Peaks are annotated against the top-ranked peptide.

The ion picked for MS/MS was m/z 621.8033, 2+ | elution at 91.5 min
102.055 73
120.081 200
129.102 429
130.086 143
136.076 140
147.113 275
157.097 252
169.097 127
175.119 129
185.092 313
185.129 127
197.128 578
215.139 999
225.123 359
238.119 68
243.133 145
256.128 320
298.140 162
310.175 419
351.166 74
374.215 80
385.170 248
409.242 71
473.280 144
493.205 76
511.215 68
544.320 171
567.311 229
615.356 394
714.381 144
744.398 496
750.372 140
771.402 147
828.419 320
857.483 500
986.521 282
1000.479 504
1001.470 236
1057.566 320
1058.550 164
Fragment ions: a1 at 102.055; imm. F at 120.081; y1-H2O at 129.102; y1-NH3 at 130.086; imm. Y at 136.076; y1 at 147.113; a2 at 215.139; b2-H2O at 225.123; b2 at 243.133; y2 at 310.175; y3 at 409.242; b6-H2O at 511.215; y5 at 567.311; y6 at 714.381; y7 at 771.402; y8 at 828.419; y10 at 1000.479
Possible peptides:
1. ELGDGGFGTVYK (confidence 0.50)
2. EIGDGGFGTVYK (confidence 0.50)
The I/L forms fit the peaks equally well.
Neutral mass: 1241.592 Da

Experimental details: The peptides result from digestion with trypsin. MS used: Q Exactive.